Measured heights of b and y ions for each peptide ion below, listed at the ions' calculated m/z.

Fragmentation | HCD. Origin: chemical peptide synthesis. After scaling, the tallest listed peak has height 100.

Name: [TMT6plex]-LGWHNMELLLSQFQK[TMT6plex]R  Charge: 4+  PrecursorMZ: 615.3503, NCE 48
	mz 400.276 intens 100 (b2)
	mz 419.232 intens 79 (b5++)
	mz 586.355 intens 49 (b3)
	mz 362.211 intens 46 (b4++)
	mz 343.254 intens 44 (b1)
	mz 175.119 intens 38 (y1)
	mz 568.343 intens 16 (y7++)
	mz 511.801 intens 15 (y6++)
	mz 549.274 intens 14 (b7++)
	mz 624.885 intens 14 (y8++)
	mz 681.427 intens 13 (y9++)
	mz 723.414 intens 13 (b4)
	mz 1022.594 intens 13 (y6)
	mz 484.752 intens 7 (b6++)
	mz 1135.678 intens 7 (y7)
	mz 807.504 intens 5 (y4)
	mz 468.285 intens 4 (y5++)
	mz 532.377 intens 4 (y2)
	mz 605.816 intens 4 (b8++)
	mz 660.435 intens 4 (y3)
	mz 745.948 intens 4 (y10++)
	mz 1248.763 intens 4 (y8)
	mz 837.457 intens 3 (b5)
	mz 868.490 intens 3 (y12++)
	mz 935.562 intens 3 (y5)
	mz 404.256 intens 2 (y4++)
	mz 811.469 intens 2 (y11++)

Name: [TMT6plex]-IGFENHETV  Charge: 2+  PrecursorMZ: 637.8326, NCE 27
	mz 528.769 intens 100 (b7++)
	mz 579.293 intens 54 (b8++)
	mz 464.248 intens 28 (b6++)
	mz 790.430 intens 16 (b5)
	mz 110.071 intens 8 (immonium H)
	mz 927.489 intens 7 (b6)
	mz 676.387 intens 6 (b4)
	mz 485.235 intens 4 (y4)
	mz 599.278 intens 3 (y5)
	mz 219.134 intens 2 (y2)
	mz 343.254 intens 2 (b1)
	mz 348.177 intens 2 (y3)
	mz 118.086 intens 1 (y1)
	mz 1056.531 intens 1 (b7)

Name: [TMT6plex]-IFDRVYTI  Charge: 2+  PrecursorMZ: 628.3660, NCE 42
	mz 605.350 intens 100 (b3)
	mz 381.229 intens 81 (b4++)
	mz 343.254 intens 71 (b1)
	mz 651.382 intens 70 (y5)
	mz 233.150 intens 46 (y2)
	mz 490.323 intens 44 (b2)
	mz 913.478 intens 33 (y7)
	mz 132.102 intens 16 (y1)
	mz 512.295 intens 14 (b6++)
	mz 562.819 intens 9 (b7++)
	mz 430.763 intens 7 (b5++)
	mz 766.409 intens 7 (y6)
	mz 396.213 intens 4 (y3)

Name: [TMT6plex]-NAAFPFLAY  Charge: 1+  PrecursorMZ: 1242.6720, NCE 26
	mz 633.356 intens 100 (b4)
	mz 990.561 intens 35 (b7)
	mz 1061.598 intens 33 (b8)
	mz 486.287 intens 29 (b3)
	mz 877.477 intens 20 (b6)
	mz 415.250 intens 8 (b2)
	mz 610.324 intens 8 (y5)
	mz 757.392 intens 6 (y6)
	mz 344.213 intens 4 (b1)
	mz 730.409 intens 3 (b5)

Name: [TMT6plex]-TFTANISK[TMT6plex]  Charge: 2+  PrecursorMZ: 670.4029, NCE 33
	mz 463.308 intens 100 (y2)
	mz 331.218 intens 97 (b1)
	mz 376.276 intens 79 (y1)
	mz 764.414 intens 65 (b5)
	mz 690.435 intens 61 (y4)
	mz 478.286 intens 54 (b2)
	mz 579.334 intens 52 (b3)
	mz 761.472 intens 49 (y5)
	mz 650.371 intens 45 (b4)
	mz 862.520 intens 43 (y6)
	mz 1009.588 intens 43 (y7)
	mz 877.498 intens 39 (b6)
	mz 576.392 intens 38 (y3)
	mz 964.530 intens 19 (b7)

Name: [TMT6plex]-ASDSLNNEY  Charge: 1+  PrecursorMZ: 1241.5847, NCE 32
	mz 503.266 intens 100 (b3)
	mz 590.298 intens 60 (b4)
	mz 817.425 intens 39 (b6)
	mz 703.382 intens 32 (b5)
	mz 931.468 intens 30 (b7)
	mz 1060.511 intens 25 (b8)
	mz 301.207 intens 20 (b1)
	mz 388.239 intens 11 (b2)

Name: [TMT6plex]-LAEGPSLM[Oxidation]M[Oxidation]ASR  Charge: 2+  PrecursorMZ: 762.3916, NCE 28
	mz 343.254 intens 100 (b1)
	mz 543.334 intens 86 (b3)
	mz 414.291 intens 64 (b2)
	mz 784.440 intens 53 (b6)
	mz 175.119 intens 49 (y1)
	mz 600.355 intens 47 (b4)
	mz 897.524 intens 38 (b7)
	mz 333.188 intens 27 (y3)
	mz 262.151 intens 13 (y2)
	mz 1044.560 intens 11 (b8)
	mz 697.408 intens 8 (b5)
	mz 1181.529 intens 6 (y11)
	mz 480.223 intens 4 (y4)

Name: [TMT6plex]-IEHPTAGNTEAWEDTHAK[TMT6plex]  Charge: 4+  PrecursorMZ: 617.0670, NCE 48
	mz 472.297 intens 100 (b2)
	mz 447.313 intens 79 (y2)
	mz 609.356 intens 58 (b3)
	mz 376.276 intens 42 (y1)
	mz 343.254 intens 34 (b1)
	mz 584.372 intens 18 (y3)
	mz 292.690 intens 15 (y3++)
	mz 685.419 intens 10 (y4)
	mz 305.182 intens 9 (b3++)
	mz 404.232 intens 8 (b5++)
	mz 800.446 intens 7 (y5)
	mz 525.282 intens 6 (b8++)
	mz 468.261 intens 5 (b7++)
	mz 929.489 intens 5 (y6)
	mz 558.288 intens 4 (y7++)
	mz 343.213 intens 3 (y4++)
	mz 439.750 intens 3 (b6++)
	mz 353.708 intens 2 (b4++)
	mz 400.727 intens 2 (y5++)
	mz 575.806 intens 2 (b9++)
	mz 640.328 intens 2 (b10++)
	mz 1115.568 intens 2 (y7)
	mz 465.248 intens 1 (y6++)
	mz 658.328 intens 1 (y9++)
	mz 878.493 intens 1 (b6)
	mz 935.515 intens 1 (b7)
	mz 1049.558 intens 1 (b8)
	mz 1186.605 intens 1 (y8)

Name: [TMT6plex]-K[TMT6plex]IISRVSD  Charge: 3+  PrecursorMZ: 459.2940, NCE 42
	mz 350.760 intens 100 (b2++)
	mz 407.302 intens 87 (b3++)
	mz 450.818 intens 84 (b4++)
	mz 221.077 intens 50 (y2)
	mz 294.218 intens 50 (b1++)
	mz 134.045 intens 46 (y1)
	mz 789.446 intens 34 (y7)
	mz 563.278 intens 32 (y5)
	mz 676.362 intens 29 (y6)
	mz 587.428 intens 11 (b1)
	mz 476.246 intens 7 (y4)

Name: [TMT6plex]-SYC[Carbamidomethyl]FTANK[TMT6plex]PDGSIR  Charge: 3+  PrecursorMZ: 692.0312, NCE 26
	mz 432.257 intens 100 (y4)
	mz 175.119 intens 39 (y1)
	mz 644.336 intens 25 (y6)
	mz 317.202 intens 14 (b1)
	mz 640.296 intens 14 (b3)
	mz 480.266 intens 10 (b2)
	mz 593.841 intens 8 (y9++)
	mz 501.301 intens 6 (y7++)
	mz 558.322 intens 6 (y8++)
	mz 288.203 intens 3 (y2)
	mz 547.283 intens 2 (y5)
	mz 375.235 intens 1 (y3)

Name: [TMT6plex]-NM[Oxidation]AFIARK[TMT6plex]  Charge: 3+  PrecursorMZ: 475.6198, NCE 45
	mz 376.276 intens 100 (y1)
	mz 344.213 intens 82 (b1)
	mz 467.805 intens 36 (y6++)
	mz 491.249 intens 28 (b2)
	mz 562.286 intens 22 (b3)
	mz 432.287 intens 14 (y5++)
	mz 302.211 intens 9 (y3++)
	mz 358.753 intens 8 (y4++)
	mz 709.354 intens 6 (b4)
	mz 863.566 intens 6 (y5)
	mz 266.692 intens 5 (y2++)
	mz 934.604 intens 5 (y6)
	mz 716.498 intens 4 (y4)
	mz 532.377 intens 3 (y2)

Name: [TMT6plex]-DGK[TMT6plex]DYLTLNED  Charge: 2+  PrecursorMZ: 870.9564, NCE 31
	mz 739.916 intens 100 (b9++)
	mz 626.353 intens 90 (b7++)
	mz 804.438 intens 89 (b10++)
	mz 682.895 intens 74 (b8++)
	mz 575.829 intens 64 (b6++)
	mz 345.197 intens 33 (b1)
	mz 519.287 intens 29 (b5++)
	mz 874.503 intens 24 (b4)
	mz 1150.651 intens 13 (b6)
	mz 377.130 intens 12 (y3)
	mz 1037.567 intens 7 (b5)
	mz 1396.716 intens 7 (y10)
	mz 1251.698 intens 5 (b7)
	mz 1364.783 intens 5 (b8)
	mz 490.214 intens 4 (y4)
	mz 867.409 intens 4 (y7)
	mz 263.087 intens 3 (y2)
	mz 591.262 intens 3 (y5)
	mz 759.477 intens 3 (b3)
	mz 134.045 intens 1 (y1)